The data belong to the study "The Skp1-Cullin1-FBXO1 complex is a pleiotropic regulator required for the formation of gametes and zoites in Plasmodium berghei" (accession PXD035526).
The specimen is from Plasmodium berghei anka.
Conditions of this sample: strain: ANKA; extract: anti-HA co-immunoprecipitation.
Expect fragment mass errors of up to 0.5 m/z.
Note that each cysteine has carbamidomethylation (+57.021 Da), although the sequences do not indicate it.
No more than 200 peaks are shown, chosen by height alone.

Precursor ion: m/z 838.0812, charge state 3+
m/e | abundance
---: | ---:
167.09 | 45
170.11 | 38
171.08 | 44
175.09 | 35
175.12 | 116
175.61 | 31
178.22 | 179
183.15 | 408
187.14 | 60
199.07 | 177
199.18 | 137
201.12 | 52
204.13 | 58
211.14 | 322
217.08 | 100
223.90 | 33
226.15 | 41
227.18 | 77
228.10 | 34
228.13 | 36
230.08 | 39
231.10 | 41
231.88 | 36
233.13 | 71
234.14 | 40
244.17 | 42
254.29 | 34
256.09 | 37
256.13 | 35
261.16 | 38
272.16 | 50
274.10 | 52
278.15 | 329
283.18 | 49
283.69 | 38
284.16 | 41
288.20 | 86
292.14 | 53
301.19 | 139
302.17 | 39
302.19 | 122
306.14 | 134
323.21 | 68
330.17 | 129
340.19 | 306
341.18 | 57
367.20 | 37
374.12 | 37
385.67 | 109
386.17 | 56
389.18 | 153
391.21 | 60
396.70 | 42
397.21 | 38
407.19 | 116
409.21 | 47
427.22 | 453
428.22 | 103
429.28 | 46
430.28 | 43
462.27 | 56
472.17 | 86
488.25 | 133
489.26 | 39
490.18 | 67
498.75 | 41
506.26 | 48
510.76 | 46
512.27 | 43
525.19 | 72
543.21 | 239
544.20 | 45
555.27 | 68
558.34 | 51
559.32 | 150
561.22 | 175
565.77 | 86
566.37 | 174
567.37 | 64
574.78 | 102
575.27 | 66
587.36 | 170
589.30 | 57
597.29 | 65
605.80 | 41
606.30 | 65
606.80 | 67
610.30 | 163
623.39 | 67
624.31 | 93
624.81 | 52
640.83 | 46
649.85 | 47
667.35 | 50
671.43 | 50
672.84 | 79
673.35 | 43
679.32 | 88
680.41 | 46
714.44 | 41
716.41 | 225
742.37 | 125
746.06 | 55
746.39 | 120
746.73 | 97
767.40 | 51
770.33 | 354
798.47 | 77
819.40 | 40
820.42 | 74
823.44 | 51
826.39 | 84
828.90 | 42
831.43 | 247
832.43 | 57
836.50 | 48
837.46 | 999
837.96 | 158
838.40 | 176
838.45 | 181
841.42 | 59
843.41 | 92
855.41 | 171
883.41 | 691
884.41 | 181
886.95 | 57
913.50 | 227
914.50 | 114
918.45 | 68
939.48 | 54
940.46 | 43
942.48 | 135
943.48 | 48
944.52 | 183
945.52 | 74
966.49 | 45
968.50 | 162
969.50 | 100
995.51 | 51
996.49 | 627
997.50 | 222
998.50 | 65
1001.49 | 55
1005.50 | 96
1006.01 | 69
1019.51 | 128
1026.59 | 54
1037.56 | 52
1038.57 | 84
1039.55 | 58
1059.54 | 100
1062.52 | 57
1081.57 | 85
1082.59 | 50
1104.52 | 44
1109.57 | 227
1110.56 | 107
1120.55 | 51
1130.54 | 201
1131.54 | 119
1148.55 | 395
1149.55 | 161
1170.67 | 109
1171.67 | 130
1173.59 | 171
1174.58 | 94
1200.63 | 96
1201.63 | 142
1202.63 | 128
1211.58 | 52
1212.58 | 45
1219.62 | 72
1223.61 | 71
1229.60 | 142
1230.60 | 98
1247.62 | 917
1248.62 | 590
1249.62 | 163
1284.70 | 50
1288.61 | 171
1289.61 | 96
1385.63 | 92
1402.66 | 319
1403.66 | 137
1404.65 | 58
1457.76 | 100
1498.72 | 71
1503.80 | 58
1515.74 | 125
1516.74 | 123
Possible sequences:
* IS(+79.97)YVVQILLIT(+79.97)LLRSYSY(+79.97)K	25%
* IS(+79.97)YVVQILLIT(+79.97)LLRSY(+79.97)SYK	25%
* ISY(+79.97)VVQILLIT(+79.97)LLRSYSY(+79.97)K	20%
* ISY(+79.97)VVQILLIT(+79.97)LLRSY(+79.97)SYK	15%
What each peak is (best match): b2-H3PO4 at 183.15, b4-H2O at 525.19, b4 at 543.21, b5-H2O or y14^3+ at 624.31, a6 at 742.37, b6 at 770.33, a7 at 855.41, b7 or y6 at 883.41, y14-H3PO4^2+ at 886.95, a8 at 968.50, b8 or y7 at 996.49, y8 or b9 at 1109.57, b11-H2O or y10-H2O at 1385.63, y10 or b11 at 1403.66, y11 or b12 at 1516.74